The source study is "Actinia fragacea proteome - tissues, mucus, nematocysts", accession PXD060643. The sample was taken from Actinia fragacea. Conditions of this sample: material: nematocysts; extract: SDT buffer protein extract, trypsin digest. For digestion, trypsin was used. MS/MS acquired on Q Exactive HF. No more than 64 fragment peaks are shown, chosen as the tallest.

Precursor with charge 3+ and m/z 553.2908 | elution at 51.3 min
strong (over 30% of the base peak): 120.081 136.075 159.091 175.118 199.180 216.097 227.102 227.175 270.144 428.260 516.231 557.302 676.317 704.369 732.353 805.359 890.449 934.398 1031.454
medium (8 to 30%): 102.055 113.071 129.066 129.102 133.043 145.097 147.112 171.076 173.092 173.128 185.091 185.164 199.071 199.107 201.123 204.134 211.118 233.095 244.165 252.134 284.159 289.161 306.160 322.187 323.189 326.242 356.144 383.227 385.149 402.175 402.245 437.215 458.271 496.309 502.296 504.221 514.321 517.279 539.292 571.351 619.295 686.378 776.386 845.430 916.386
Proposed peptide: LIVSTLPEEGGC(cam)LNR, 99%
Theoretical neutral mass: 1656.8505 Da; Cleavages seen: 11 of 14; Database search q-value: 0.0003; Measured neutral mass: 1656.851 Da; Order not shown by the fragments: S4-T5, G11-C12
Peak labels: 676.317 is y6, 199.180 is a2, 805.359 is y7, 1031.454 is y9, 227.175 is b2, 516.231 is y9++, 175.118 is y1, 934.398 is y8, 102.055 is E immonium, 402.245 is y3, 356.144 is int PEE, 619.295 is y5, 326.242 is b3, 289.161 is y2, 916.386 is y8-H2O, 496.309 is b5-H2O, 133.043 is C(cam) immonium, 514.321 is b5
Probably mixed in: TNWFEPVGR, charge 2, m/z 553.28; its peaks: 216.097 is b2, 402.175 is b3, 428.260 is y4, 557.302 is y5, 704.369 is y6, 890.449 is y7